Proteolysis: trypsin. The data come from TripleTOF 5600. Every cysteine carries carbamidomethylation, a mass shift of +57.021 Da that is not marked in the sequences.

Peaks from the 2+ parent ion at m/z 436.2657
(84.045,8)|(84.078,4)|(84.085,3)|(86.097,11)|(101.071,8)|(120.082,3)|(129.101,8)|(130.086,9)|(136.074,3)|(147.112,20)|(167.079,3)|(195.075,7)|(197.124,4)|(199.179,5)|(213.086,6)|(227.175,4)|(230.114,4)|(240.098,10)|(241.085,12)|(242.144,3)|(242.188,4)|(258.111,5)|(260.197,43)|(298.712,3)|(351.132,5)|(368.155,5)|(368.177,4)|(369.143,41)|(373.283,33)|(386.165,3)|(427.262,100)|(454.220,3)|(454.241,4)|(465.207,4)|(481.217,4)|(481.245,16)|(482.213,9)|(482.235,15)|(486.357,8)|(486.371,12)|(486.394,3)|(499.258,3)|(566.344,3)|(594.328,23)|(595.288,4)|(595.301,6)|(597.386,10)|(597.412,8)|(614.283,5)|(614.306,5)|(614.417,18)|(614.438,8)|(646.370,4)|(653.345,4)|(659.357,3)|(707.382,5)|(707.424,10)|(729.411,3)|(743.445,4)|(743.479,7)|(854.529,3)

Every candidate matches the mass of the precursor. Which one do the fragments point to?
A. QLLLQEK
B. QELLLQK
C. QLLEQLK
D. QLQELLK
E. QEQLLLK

Pick E, QEQLLLK.

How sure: very high
Interpreted peaks: 84.045 = Imm-E-H2O; 86.097 = Imm-L/I; 101.071 = a1+; 130.086 = y1-NH3+; 147.112 = y1+; 227.175 = int LL; 230.114 = a2+; 240.098 = b2-H2O+; 241.085 = b2-NH3+; 242.188 = y2-H2O+; 258.111 = b2+; 260.197 = y2+; 368.155 = b3-H2O+; 369.143 = b3-NH3+; 373.283 = y3+; 386.165 = b3+; 427.262 = precursor-H2O++; 481.245 = b4-H2O+; 482.235 = b4-NH3+; 486.371 = y4+; 499.258 = b4+; 594.328 = b5-H2O+; 595.301 = b5-NH3+; 597.386 = y5-NH3+; 614.417 = y5+; 707.424 = b6-H2O+; 743.479 = y6+